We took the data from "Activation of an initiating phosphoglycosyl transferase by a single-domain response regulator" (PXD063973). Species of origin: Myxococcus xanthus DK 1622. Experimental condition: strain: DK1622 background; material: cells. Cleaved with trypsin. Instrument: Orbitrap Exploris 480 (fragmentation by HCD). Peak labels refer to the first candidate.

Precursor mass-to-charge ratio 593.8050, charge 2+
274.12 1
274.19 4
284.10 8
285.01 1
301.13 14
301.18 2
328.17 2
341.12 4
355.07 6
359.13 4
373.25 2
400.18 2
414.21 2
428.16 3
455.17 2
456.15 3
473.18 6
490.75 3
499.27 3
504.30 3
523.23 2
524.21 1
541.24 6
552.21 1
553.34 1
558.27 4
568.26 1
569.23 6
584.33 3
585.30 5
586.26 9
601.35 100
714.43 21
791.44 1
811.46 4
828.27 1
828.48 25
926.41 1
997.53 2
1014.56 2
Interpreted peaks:
| m/z | ion |
|---|---|
| 274.19 | y_2 |
| 373.25 | y_3 |
| 504.30 | y_4 |
| 601.35 | y_5 |
| 301.18 | y_5++ |
| 714.43 | y_6 |
| 828.48 | y_7 |
| 1014.56 | y_8 |
| 359.13 | b_3 |
| 473.18 | b_4 |
| 586.26 | b_5 |
| 584.33 | y_5-NH3 |
| 811.46 | y_7-NH3 |
| 997.53 | y_8-NH3 |
| 499.27 | y_8-NH3++ |
| 341.12 | b_3-H2O |
| 455.17 | b_4-H2O |
| 456.15 | b_4-NH3 |
| 568.26 | b_5-H2O |
| 569.23 | b_5-NH3 |
| 558.27 | a_5 |
| 585.30 | parent-NH3++ |
| 301.13 | internal WN |
| 328.17 | internal PMV |
| 414.21 | internal WNL |
Best match: GDWNLPMVVR, 99%
Modifications: none; Formula: C53H83N15O14S; Monoisotopic mass: 1185.5965 Da; Precursor error: -0.9 ppm; Intensity explained: 85%; Cleavages seen: 7 of 9; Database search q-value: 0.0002; Protein: 2-oxoisovalerate dehydrogenase complex, E1 component, beta subunit (MXAN_4565, Q1D3P0); Protein positions: 99-108; Neutral mass: 1185.595 Da; Specificity: one end was not made by the enzyme; Residues the ladder does not order: G1-D2, V9-R10